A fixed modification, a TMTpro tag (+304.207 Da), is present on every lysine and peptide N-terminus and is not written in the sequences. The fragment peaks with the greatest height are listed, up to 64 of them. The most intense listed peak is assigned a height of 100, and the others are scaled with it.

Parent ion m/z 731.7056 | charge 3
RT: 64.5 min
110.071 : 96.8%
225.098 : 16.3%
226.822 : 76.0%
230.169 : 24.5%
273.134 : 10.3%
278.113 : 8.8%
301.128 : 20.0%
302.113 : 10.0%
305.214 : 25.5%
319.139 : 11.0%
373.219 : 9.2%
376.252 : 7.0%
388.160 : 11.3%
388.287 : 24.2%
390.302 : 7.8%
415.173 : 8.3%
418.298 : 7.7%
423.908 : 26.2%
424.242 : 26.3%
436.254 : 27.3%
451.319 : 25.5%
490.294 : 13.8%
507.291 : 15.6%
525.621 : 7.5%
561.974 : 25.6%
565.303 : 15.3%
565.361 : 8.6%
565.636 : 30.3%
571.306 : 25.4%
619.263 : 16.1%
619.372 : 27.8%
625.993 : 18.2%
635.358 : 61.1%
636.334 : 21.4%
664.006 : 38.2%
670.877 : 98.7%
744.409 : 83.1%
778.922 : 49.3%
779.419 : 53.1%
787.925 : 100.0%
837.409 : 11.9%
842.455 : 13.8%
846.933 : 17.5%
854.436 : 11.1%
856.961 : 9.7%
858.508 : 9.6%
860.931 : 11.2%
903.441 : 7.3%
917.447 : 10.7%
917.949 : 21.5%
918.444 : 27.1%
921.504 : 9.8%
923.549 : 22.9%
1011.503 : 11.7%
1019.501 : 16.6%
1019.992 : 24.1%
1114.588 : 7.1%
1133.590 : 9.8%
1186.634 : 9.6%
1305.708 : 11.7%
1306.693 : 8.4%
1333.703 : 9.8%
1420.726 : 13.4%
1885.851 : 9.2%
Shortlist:
#1 MAESNKAFSHYNW	almost certain
Modified residues: only the fixed ones | Molecular formula: C87[13C]14H147N21[15N]4O27S | Error: -0.9 ppm | Matched intensity: 50% | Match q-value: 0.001 | From protein: Small ribosomal subunit protein uS7 (rpsG, Q6MJ12) | Protein's organism: Bdellovibrio bacteriovorus | Observed mass: 2192.095 Da
Fragment assignments: 110.071 -> immonium H | 225.098 -> int. SH | 278.113 -> int. YN | 301.128 -> y(2)-H2O | 302.113 -> y(2)-NH3 | 305.214 -> intact tag | 319.139 -> y(2) | 388.160 -> int. SHY | 415.173 -> int. HYN | 436.254 -> b(1) | 507.291 -> b(2) | 619.263 -> y(4) | 635.358 -> b(6)++ | 636.334 -> b(3) | 670.877 -> b(7)++ | 744.409 -> b(8)++ | 778.922 -> b(9)-H2O++ | 779.419 -> b(9)-NH3++ | 787.925 -> b(9)++ | 837.409 -> b(5)

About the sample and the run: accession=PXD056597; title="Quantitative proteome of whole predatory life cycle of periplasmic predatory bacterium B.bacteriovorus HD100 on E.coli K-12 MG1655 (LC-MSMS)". The sample material stems from Bdellovibrio bacteriovorus HD100. Sample details: strain: HD100 and K-12 MG1655; material: cell pellet; genotype: wild type; medium: Ca/HEPES buffer. The proteins had been digested by trypsin. Measurements were performed with Orbitrap Fusion Lumos as the instrument.